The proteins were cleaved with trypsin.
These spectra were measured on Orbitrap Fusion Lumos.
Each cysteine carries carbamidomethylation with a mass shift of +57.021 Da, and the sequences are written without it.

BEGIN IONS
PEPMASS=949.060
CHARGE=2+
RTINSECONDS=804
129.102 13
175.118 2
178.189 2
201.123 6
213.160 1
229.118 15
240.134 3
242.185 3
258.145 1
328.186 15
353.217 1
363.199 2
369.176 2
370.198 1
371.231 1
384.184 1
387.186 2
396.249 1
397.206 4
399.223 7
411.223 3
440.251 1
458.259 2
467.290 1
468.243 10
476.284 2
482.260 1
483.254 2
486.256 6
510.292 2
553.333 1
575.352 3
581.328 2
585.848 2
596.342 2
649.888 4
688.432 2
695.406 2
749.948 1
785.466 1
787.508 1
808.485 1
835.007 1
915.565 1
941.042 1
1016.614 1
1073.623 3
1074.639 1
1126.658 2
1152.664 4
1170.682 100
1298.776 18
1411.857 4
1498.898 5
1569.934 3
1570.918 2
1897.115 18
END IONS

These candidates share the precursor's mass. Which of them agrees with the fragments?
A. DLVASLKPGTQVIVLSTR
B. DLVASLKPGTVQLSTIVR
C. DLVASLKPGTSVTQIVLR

A fits best.

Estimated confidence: 99%
Matched peaks: 175.118: y_1; 201.123: a_2; 213.160: internal LV; 229.118: b_2; 240.134: internal VAS-H2O; 242.185: internal LK; 258.145: internal VAS; 328.186: b_3; 363.199: y_3; 371.231: a_4; 384.184: internal PGTQ; 399.223: b_4; 458.259: a_5; 468.243: b_5-H2O; 476.284: y_4; 483.254: internal PGTQV; 486.256: b_5; 575.352: y_5; 581.328: b_6-H2O; 585.848: y_11++; 596.342: b_12-H2O++; 649.888: y_12++; 688.432: y_6; 749.948: y_14++; 785.466: y_15++; 787.508: y_7; 835.007: y_16++; 915.565: y_8; 1016.614: y_9; 1073.623: y_10; 1152.664: y_11-H2O; 1170.682: y_11; 1298.776: y_12; 1411.857: y_13; 1498.898: y_14; 1569.934: y_15; 1897.115: precursor